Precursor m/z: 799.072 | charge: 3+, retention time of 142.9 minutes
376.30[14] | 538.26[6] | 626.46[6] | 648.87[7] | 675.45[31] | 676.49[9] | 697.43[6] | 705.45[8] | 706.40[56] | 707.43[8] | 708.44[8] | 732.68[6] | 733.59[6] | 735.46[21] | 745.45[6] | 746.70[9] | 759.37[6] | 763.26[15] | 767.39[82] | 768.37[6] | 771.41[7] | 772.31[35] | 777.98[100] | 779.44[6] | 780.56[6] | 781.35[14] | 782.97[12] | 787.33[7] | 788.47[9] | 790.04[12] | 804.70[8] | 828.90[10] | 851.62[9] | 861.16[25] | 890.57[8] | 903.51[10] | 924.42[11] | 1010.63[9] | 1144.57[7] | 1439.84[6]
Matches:
1) (tmt)-M(ox)ISEFTW(kyn)PNHDLPSDK(tmt) - tentative, 40%
2) anything else - tentative, 60%
Annotated peaks:
y1: 376.30
y9++: 626.46
y4: 675.45
y4 M+1: 676.49
b4: 706.40
b4 M+1: 707.43
b10++: 746.70
y11++: 772.31
y5: 788.47
b11++: 804.70
b12++: 861.16
y6: 903.51
b15++: 1010.63
b7: 1144.57

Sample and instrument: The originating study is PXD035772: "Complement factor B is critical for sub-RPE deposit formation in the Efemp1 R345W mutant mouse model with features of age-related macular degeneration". In terms of species, the sample is from Mus musculus. Proteins were cut into peptides with trypsin. Which instrument and fragmentation? Orbitrap Fusion Lumos and CID. Low-resolution MS/MS; allow 0.5 m/z on fragment masses.